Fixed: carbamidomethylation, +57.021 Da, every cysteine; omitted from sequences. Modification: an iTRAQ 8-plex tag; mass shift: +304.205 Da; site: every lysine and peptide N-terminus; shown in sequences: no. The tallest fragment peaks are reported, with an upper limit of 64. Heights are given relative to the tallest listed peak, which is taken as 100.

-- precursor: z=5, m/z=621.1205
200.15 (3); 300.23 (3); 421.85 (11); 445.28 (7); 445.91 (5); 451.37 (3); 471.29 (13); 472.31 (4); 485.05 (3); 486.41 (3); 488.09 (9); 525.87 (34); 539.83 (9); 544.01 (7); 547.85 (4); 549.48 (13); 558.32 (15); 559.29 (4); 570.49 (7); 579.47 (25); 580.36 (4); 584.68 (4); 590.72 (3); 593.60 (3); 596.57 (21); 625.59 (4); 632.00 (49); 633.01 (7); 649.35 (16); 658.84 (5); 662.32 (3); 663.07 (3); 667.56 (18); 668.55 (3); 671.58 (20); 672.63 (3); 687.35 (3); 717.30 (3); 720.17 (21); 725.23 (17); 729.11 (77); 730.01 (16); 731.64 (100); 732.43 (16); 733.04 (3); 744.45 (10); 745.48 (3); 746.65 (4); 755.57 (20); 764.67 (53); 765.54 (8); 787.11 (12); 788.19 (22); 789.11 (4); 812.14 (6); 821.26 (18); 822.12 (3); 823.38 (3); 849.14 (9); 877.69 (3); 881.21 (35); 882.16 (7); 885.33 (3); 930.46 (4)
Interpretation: CDRVDQLAAQLADLAARGEGESPQAR (confident)
Modifications: only the fixed ones
Elemental formula: C120[13C]7H213N42[15N]O45S
Monoisotopic mass: 3100.5627 Da
Precursor mass error: +1.1 ppm
Share of listed intensity explained: 65%
Bonds covered: 14 of 25
Protein match: Vinculin (Vcl, P85972)
Assigned peaks: y4 at 471.29 | y4 isotope at 472.31 | b6++ at 539.83 | y5 at 558.32 | y5 isotope at 559.29 | y11++ at 579.47 | b7++ at 596.57 | b8++ at 632.00 | b9++ at 667.56 | y13++ at 671.58 | y6 at 687.35 | y14++ at 729.11 | b10++ at 731.64 | y7 at 744.45 | y7 isotope at 745.48 | y15-H2O++ at 755.57 | y15++ at 764.67 | b19+++ at 787.11 | b11++ at 788.19 | y16++ at 821.26 | b21+++ at 849.14 | b13++ at 881.21 | y9 at 930.46

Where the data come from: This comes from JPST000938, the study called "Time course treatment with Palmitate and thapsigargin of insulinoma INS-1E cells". The analysed material came from Rattus rattus. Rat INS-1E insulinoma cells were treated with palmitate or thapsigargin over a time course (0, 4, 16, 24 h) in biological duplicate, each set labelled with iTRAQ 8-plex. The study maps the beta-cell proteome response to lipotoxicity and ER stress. Conditions of this sample: material: INS-1E insulinoma cells; strain: INS-1E. The proteins had been digested by trypsin. Instrument: LTQ Orbitrap Velos; fragmentation: CID. Fragment tolerance: 0.5 m/z.